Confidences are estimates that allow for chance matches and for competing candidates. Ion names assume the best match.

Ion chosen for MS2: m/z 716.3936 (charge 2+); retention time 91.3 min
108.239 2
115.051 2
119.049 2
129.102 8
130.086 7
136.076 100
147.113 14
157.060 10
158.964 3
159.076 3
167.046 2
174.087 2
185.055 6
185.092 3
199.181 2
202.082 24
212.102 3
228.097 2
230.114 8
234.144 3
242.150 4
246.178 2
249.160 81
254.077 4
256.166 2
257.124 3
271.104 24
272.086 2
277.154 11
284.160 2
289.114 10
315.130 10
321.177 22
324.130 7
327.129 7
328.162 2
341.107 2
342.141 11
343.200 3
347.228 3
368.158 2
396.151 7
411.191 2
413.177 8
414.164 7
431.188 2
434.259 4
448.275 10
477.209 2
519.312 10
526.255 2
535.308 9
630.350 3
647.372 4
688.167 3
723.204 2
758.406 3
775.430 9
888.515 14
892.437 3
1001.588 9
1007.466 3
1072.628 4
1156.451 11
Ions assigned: 147.11 y1 +K, 246.18 y2 +V, 347.23 y3 +T, 448.28 y4 +T, 519.31 y5 +A, 647.37 y6 +Q, 775.43 y7 +Q, 888.52 y8 +I, 1001.59 y9 +L, 1072.63 y10 +A, 202.08 b2 +SN, 289.11 b3 +S, 431.19 b5 +AA, 129.10 y1-H2O, 130.09 y1-NH3, 630.35 y6-NH3, 758.41 y7-NH3, 185.06 b2-NH3, 271.10 b3-H2O, 272.09 b3-NH3, 342.14 b4-H2O, 413.18 b5-H2O, 414.16 b5-NH3, 174.09 a2, 212.10 internal-SAA-H2O, 230.11 internal-SAA, 256.17 internal-AAL, 328.16 internal-QQA, 343.20 internal-SAAL
Peptide call: SNSAALIQQATTVK
Probability correct: 99%
Molecular formula: C60H106N18O22 | Backbone bonds with an ion: 12 of 13 | Taxon: Homo sapiens | Precursor neutral mass: 1430.773 Da | Order not shown by the fragments: S1-N2

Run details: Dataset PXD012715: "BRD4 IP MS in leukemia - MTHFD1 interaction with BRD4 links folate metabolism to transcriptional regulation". The sample is from Homo sapiens. Experimental condition: material: nuclear extract of leukemia cells; treatment: anti-BRD4 pull-down; extract: BRD4 immunopurification, on-bead digest. Proteolytic enzyme: trypsin. Instrument = Q Exactive; fragmentation = HCD.